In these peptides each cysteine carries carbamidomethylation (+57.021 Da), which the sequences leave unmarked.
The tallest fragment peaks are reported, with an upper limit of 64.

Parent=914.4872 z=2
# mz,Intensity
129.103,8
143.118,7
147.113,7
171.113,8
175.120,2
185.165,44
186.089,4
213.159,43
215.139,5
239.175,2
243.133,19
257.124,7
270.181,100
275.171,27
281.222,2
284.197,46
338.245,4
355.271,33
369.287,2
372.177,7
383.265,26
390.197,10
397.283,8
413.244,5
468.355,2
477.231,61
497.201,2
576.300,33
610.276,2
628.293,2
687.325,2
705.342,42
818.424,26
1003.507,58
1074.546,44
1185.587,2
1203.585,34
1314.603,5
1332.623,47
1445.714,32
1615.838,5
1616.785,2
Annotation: 129.103 (y1-H2O) | 143.118 (int LG-CO) | 147.113 (y1) | 171.113 (int LG) | 185.165 (a2) | 186.089 (int GQ) | 213.159 (b2) | 215.139 (int LE-CO) | 243.133 (int LE) | 257.124 (int AGQ) | 270.181 (b3) | 275.171 (y3) | 284.197 (int LGL) | 355.271 (a4) | 372.177 (int LEE) | 383.265 (b4) | 390.197 (y4) | 397.283 (int LGLL) | 477.231 (y5) | 576.300 (y6) | 687.325 (y7-H2O) | 705.342 (y7) | 818.424 (y8) | 1003.507 (y10) | 1074.546 (y11) | 1203.585 (y12) | 1332.623 (y13) | 1445.714 (y14)
First choice: VLGLLEEAGQIEVSDGAK
Probability: 0.99
Modifications: none; Formula: C79H134N20O29; Calculated mass: 1826.9626 Da; Precursor error: -1.5 ppm; Explained intensity: 95%; Bond coverage: 14 of 17; Protein match: arginine--tRNA ligase (LMXM_27_1310, E9AZ37); Protein positions: 277-294; Observed mass: 1826.960 Da

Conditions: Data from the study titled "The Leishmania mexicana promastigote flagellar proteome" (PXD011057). The origin of the sample is Leishmania mexicana MHOM/GT/2001/U1103. Sample conditions: run type: fraction series; time: promastigote stage; material: deflagellated cell bodies; extract: detergent-soluble (1% octylglucoside supernatant); fraction: gel slice 3. Proteins were digested with trypsin. Instrument of acquisition: Q Exactive.